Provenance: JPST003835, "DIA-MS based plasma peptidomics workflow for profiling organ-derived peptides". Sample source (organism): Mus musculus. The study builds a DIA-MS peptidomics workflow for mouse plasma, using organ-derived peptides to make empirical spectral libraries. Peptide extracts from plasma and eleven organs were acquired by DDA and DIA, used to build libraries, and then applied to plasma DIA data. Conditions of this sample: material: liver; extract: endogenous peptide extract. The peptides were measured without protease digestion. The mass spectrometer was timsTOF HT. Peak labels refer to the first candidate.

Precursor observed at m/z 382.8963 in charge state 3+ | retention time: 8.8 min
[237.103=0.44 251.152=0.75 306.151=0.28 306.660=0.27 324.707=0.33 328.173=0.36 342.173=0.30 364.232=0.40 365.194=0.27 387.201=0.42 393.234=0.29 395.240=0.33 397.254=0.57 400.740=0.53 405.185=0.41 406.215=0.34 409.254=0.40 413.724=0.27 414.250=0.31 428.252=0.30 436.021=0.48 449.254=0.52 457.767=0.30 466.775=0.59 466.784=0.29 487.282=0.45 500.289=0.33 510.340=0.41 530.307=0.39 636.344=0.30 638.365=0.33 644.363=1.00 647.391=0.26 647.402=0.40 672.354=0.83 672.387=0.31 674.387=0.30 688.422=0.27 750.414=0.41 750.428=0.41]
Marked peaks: 397.25 -> y3 +HLK, 510.34 -> y4 +L, 647.40 -> y5 +H, 409.25 -> y7^2 +GI, 387.20 -> b4, 500.29 -> b5 +I, 750.43 -> b7 +HL, 400.74 -> y7-NH3^2, 457.77 -> y8-NH3^2
Rank 1: SKNGIHLHLK (confidence 0.99)
Formula: C51H87N17O13; Error: +0.1 ppm; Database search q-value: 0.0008; Residues whose order the peaks leave open: S1-N3, H8-K10